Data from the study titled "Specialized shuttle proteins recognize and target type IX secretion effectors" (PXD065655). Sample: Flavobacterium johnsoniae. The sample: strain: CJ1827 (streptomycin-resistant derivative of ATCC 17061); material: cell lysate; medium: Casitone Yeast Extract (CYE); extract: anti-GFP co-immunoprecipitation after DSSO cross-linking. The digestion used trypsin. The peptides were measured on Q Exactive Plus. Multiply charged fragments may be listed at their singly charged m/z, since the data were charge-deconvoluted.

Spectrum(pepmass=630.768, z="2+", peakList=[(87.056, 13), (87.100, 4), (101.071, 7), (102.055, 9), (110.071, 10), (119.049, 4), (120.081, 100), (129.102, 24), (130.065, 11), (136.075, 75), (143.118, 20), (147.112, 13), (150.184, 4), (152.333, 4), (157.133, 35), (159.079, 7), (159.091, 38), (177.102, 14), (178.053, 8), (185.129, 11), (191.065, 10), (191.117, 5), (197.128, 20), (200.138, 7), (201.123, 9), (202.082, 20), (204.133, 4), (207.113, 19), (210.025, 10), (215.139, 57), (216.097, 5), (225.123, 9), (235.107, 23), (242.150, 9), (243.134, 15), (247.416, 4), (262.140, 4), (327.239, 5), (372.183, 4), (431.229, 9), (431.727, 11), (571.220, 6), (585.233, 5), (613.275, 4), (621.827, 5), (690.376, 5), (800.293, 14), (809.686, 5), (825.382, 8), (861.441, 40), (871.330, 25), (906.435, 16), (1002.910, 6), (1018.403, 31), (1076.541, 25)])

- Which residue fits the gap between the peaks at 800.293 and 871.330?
  That is a gap of 71.037, so it matches alanine (A) (residue mass 71.037).

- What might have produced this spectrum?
  ELFANDHGWDG
Conf.: 99%
Alternatives: none

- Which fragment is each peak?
  87.056 → immonium N
102.055 → a1
110.071 → immonium H
120.081 → immonium F
159.091 → immonium W
191.065 → y2
215.139 → a2
225.123 → b2-H2O
243.134 → b2
571.220 → y5
800.293 → y7
871.330 → y8
1018.403 → y9